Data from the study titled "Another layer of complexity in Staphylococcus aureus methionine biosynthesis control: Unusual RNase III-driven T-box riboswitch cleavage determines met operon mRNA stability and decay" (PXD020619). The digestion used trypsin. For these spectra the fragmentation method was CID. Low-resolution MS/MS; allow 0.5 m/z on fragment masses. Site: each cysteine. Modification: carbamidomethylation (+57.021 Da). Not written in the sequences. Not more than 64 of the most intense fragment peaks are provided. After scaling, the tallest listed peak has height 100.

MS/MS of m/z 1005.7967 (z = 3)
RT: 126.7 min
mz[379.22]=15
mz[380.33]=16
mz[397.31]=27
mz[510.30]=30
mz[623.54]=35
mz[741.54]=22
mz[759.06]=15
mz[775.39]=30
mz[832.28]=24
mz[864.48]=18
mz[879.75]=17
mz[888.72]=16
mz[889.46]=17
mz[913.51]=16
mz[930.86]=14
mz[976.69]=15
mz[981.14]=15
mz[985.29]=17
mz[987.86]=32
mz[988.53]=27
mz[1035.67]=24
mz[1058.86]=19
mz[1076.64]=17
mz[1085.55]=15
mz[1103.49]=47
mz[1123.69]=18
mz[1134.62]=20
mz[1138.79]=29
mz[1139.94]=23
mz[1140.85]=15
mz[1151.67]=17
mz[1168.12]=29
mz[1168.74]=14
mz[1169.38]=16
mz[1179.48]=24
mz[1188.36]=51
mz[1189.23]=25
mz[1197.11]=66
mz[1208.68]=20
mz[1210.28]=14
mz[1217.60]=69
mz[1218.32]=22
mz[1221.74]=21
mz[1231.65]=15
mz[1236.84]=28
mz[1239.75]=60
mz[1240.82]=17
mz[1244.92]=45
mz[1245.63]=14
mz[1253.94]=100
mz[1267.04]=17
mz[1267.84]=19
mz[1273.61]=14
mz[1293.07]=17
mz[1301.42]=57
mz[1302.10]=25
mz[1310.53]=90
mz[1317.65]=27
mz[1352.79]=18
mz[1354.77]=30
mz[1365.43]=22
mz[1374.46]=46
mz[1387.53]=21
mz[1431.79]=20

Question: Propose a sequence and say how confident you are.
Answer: ENYFCDR(+10)DYQDFLTNCQILIQNK(+8) (near certain, 99%)

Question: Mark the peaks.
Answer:
ion	m/z
b19^2	1253.94
b20^2	1310.53
b18^2	1197.11
y10	1239.75
b20-H2O^2	1301.42
b21^2	1374.46
y5	623.54
y4	510.30
y9	1138.79
y3	397.31
b12^2	832.28
y9 iso1	1139.94
y10-H2O	1221.74
y11	1352.79
y7	864.48
y10 iso1	1240.82
b16^2	1076.64
y18^2	1151.67
y3-NH3	380.33
b11^2	759.06
a3 or y3-H2O	379.22
y19^2	1231.65
b9	1273.61

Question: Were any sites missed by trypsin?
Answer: Missed sites: 0.